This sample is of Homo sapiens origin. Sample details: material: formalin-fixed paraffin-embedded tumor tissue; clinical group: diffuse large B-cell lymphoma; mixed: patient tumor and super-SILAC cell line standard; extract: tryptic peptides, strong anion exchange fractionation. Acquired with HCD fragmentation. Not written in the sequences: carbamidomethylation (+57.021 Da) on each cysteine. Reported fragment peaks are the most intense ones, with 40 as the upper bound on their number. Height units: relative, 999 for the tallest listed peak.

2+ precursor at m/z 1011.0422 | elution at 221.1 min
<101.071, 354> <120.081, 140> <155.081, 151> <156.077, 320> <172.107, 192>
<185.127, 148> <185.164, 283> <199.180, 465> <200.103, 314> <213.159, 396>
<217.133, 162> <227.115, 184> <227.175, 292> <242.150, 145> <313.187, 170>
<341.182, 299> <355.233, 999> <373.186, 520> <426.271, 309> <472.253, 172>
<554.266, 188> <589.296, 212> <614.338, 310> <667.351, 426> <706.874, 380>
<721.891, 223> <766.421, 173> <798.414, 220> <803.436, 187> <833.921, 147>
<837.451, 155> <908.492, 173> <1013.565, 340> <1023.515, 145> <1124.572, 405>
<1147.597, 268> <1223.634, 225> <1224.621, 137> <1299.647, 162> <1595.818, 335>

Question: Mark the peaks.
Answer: [(156.08, "y1"), (227.12, "y2"), (554.27, "y5"), (667.35, "y6"), (766.42, "y7"), (837.45, "y8"), (908.49, "y9"), (1023.52, "y10"), (1124.57, "y11"), (1223.63, "y12"), (1595.82, "y15"), (798.41, "y15++"), (833.92, "y16++"), (227.18, "b2"), (355.23, "b3"), (426.27, "b4"), (199.18, "a2"), (172.11, "int(QA-CO)"), (185.16, "int(VL-CO)"), (200.10, "int(QA)"), (213.16, "int(VL)"), (242.15, "int(IQ)"), (313.19, "int(IQA)"), (373.19, "int(PFQ)"), (472.25, "int(PFQV)"), (101.07, "immonium Q"), (120.08, "immonium F")]

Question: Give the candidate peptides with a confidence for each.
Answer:
#1 LIQAPFQVTDAAVLNNVAH (99%)

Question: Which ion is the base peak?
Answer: Identity of m/z 355.233: b3 - the first 3 residues (LIQ), charge 1+.